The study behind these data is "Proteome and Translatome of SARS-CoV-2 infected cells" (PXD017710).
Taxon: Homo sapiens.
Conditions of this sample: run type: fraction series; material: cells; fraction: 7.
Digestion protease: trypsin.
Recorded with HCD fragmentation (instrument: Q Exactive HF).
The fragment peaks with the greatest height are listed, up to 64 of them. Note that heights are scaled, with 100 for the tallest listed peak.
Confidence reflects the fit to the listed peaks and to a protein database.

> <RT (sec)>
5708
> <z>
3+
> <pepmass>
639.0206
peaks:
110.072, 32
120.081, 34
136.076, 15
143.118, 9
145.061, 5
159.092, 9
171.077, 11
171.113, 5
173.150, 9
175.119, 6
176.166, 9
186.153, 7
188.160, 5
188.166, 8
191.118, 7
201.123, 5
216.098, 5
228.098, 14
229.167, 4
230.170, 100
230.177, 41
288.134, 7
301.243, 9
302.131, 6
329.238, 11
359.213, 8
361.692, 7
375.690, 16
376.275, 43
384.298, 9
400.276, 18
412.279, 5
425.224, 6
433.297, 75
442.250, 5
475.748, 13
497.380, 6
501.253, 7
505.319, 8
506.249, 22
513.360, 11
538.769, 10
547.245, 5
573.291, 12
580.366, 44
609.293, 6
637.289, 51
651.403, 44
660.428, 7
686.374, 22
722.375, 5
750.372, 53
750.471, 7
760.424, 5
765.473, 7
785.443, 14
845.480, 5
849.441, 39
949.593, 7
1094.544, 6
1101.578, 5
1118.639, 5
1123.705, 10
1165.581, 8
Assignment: [TMT6plex]-EM[Oxidation]MLVTSGAVAFGK[TMT6plex] 98%
Elemental formula: C79[13C]8H145N17[15N]2O24S2
Mass error: +2.1 ppm
Protein match: Delta-1-pyrroline-5-carboxylate synthase (ALDH18A1, P54886)
Location: 111-124
Peak identities: immonium F 120.08 | int(AV-28) 143.12 | int(SG) 145.06 | int(AV) 171.11 | int(VT) 201.12 | int(SGA) 216.10 | cleaved tag 230.17 | b1 359.21 | y1 376.28 | y2 433.30 | b2-64 442.25 | b2 506.25 | b3-64 573.29 | y3 580.37 | a3 609.29 | b3 637.29 | y4 651.40 | b4-64 686.37 | a4 722.38 | b4 750.37 | y5 750.47 | b5-64 785.44 | b5 849.44 | b8 1094.54 | b9-64 1101.58 | b9 1165.58
Likely co-fragmented peptide: [TMT6plex]-VAIFIEK[TMT6plex], 2+, precursor 639.42. Ions: b2 400.28 | y2 505.32 | b3 513.36 | b4 660.43 | y4 765.47 | y6 949.59